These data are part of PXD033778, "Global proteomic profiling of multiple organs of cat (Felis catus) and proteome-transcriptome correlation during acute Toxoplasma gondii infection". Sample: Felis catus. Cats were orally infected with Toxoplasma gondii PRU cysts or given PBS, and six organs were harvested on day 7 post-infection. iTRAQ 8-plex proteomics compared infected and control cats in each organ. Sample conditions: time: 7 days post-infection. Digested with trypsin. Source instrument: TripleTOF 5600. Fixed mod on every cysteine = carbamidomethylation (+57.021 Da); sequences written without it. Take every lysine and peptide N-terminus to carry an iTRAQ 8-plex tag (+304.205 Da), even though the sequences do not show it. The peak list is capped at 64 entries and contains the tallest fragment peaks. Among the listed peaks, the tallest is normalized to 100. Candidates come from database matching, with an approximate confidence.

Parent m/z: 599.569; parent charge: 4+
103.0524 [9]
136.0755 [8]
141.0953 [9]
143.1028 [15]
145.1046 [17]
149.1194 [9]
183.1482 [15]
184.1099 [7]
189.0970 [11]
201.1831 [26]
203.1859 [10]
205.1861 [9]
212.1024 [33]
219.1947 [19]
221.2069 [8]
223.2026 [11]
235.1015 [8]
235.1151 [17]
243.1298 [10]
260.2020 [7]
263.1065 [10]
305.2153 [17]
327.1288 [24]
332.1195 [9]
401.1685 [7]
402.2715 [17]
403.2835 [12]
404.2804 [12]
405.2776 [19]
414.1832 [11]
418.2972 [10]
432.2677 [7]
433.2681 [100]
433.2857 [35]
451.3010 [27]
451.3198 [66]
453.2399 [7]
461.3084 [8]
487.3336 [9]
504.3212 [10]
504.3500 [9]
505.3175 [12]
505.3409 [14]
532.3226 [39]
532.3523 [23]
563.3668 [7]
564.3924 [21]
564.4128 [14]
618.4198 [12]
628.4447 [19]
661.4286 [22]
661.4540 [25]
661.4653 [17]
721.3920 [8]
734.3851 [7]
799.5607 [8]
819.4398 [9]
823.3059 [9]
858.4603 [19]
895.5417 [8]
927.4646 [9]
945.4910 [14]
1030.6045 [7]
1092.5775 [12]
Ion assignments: 451.3198 y1 +K, 564.3924 y2 +L, 661.4540 y3 +P, 895.5417 y5 +FS, 433.2681 b1 +Q, 858.4603 b5, 945.4910 b6 +S, 1092.5775 b7 +F, 405.2776 a1, 504.3500 a2, 327.1288 int(PND)
Proposed peptide: QVPNDSFFNFFSPLK [firm, 99%]
PTMs: only the fixed ones | Calculated mass: 2394.2833 Da | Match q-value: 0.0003 | Source protein: Nucleosome assembly protein 1 like 4 (NAP1L4, A0ABI7W9H2) | Residues: 283-297 | Taxon: Felis catus